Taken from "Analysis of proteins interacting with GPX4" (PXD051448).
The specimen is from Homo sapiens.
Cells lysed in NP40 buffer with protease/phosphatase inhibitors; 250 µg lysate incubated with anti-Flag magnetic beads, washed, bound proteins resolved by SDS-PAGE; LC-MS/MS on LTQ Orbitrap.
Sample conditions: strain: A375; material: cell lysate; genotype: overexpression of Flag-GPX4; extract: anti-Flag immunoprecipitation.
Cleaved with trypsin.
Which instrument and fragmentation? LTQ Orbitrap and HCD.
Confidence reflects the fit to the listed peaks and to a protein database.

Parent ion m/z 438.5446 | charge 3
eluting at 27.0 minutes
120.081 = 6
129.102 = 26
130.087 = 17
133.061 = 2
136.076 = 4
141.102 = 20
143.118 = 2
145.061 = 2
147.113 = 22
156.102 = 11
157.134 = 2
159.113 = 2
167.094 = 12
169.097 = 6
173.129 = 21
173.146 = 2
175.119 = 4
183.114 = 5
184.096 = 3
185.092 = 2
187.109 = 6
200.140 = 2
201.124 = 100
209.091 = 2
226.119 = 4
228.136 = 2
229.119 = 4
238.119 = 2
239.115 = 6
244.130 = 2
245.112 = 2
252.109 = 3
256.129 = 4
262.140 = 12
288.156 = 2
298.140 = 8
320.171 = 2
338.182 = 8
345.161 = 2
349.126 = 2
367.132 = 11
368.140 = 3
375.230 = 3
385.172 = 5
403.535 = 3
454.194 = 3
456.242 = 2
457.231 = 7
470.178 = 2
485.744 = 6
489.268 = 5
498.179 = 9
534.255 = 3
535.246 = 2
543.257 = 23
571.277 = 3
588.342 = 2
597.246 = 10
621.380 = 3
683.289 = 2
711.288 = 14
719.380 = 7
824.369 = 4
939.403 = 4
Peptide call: DIDGH[Carbamidomethyl]MVNLDK
Confidence in the match: 70%
Marked peaks: 129.102 y1-H2O, 130.087 y1-NH3, 147.113 y1, 200.140 int(NL-CO), 201.124 a2, 228.136 int(NL), 229.119 b2, 244.130 y2-H2O, 245.112 y2-NH3, 252.109 int(GH[Carbamidomethyl]), 262.140 y2, 345.161 int(MVN), 375.230 y3, 457.231 y7^2+, 485.744 y8^2+, 489.268 y4, 498.179 int(DGH[Carbamidomethyl]M), 534.255 y9-H2O^2+, 543.257 y9^2+, 588.342 y5, 719.380 y6, 939.403 b8